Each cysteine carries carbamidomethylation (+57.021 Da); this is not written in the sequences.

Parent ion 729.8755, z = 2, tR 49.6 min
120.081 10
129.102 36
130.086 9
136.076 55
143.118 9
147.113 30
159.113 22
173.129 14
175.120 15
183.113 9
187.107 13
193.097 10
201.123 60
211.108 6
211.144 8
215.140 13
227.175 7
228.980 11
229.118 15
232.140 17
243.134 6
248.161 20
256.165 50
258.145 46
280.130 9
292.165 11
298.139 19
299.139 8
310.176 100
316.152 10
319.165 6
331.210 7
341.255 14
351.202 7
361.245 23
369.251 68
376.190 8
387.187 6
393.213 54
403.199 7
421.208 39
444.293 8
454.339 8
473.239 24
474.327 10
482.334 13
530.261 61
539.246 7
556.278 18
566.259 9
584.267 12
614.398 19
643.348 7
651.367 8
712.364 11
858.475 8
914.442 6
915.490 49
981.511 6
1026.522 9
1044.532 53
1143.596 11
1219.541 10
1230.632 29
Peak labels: y1+ +R (175.120); y2+ +G (232.140); y3+ +V (331.210); y4+ +L (444.293); y6+ +GL (614.398); y8+ +Q(deam)D (858.475); y9+ +G (915.490); y10+ +E (1044.532); y11+ +V (1143.596); y12+ +S (1230.632); b2+ +EV (229.118); b3+ +S (316.152); y10-H2O+ (1026.522); b2-H2O+ (211.108); b3-H2O+ (298.139); a2+ (201.123)
Interpretation: EVSVEGQ(deam)DGLLVGR
Probability: 98%
Mods: deamidation on Q7; Elemental formula: C61H103N17O24; Bond coverage: 10 of 13; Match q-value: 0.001; Observed mass: 1457.736 Da

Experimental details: The proteins were cleaved with trypsin. Mass spectrometer: Orbitrap Exploris 480. Fragmentation method: HCD.